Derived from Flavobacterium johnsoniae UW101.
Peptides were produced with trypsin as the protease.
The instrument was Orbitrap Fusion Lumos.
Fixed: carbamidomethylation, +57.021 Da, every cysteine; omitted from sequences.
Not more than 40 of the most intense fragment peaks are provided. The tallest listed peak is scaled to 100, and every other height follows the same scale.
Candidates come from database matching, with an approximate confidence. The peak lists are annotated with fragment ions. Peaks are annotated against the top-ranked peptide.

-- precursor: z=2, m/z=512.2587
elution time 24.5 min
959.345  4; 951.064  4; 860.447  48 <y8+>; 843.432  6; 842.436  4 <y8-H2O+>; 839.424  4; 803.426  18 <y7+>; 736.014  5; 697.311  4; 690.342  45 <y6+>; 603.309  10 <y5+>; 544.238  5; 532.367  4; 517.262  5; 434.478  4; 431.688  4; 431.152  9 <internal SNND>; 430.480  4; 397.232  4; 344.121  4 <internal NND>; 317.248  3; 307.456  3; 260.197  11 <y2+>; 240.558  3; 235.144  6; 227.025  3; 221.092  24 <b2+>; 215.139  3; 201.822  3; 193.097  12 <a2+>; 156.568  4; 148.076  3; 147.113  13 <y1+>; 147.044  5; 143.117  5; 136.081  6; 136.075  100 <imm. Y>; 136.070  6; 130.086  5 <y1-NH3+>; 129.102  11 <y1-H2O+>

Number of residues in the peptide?
It contains 9 residues.

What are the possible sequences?
YGLSNNDIK - 0.99

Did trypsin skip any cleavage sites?
The peptide contains none.